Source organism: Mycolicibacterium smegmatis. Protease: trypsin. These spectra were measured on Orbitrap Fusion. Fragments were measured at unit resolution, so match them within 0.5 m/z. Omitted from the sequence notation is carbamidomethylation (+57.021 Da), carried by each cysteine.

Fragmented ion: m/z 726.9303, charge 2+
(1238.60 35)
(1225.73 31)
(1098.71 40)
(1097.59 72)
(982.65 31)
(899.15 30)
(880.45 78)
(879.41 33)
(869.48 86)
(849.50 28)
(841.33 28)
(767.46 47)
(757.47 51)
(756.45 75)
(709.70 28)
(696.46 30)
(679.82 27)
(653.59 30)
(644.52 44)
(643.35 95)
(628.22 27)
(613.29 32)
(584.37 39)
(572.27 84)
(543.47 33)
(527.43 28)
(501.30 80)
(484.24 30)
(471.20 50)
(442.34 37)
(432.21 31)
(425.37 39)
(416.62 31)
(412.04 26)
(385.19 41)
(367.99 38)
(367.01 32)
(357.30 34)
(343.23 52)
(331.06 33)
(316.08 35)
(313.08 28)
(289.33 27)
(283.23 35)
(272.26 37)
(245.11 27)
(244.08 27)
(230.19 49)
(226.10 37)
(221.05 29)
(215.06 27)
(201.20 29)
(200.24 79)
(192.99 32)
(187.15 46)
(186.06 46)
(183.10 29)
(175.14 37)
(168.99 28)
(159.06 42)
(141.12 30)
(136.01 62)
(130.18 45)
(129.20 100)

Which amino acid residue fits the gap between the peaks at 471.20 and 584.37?
The gap comes to 113.17. The residue that fits is leucine or isoleucine (L/I), residue mass 113.08.

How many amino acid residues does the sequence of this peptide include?
Number of residues: 14.

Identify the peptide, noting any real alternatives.
1. NLKDLLLAAPAGTR [99%]

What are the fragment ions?
y1 (175.14) | a2 (200.24) | y7-H2O^2 (313.08) | b4 (471.20) | y5-NH3 (484.24) | y5 (501.30) | y6 (572.27) | b5 (584.37) | y12^2 (613.29) | y7 (643.35) | y7 iso1 (644.52) | y8 (756.45) | y9 (869.48) | y10 (982.65) | y11 (1097.59) | y11 iso1 (1098.71) | y12 (1225.73)

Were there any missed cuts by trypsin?
Yes: after K3 (1 in all).

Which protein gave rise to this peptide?
RNA binding protein, contains S1 domain (Putative transcriptional accessory protein, RNA binding) (MSMEI_2765, I7G9M1), residues 320 to 333 (other genes whose proteins hold it: 1).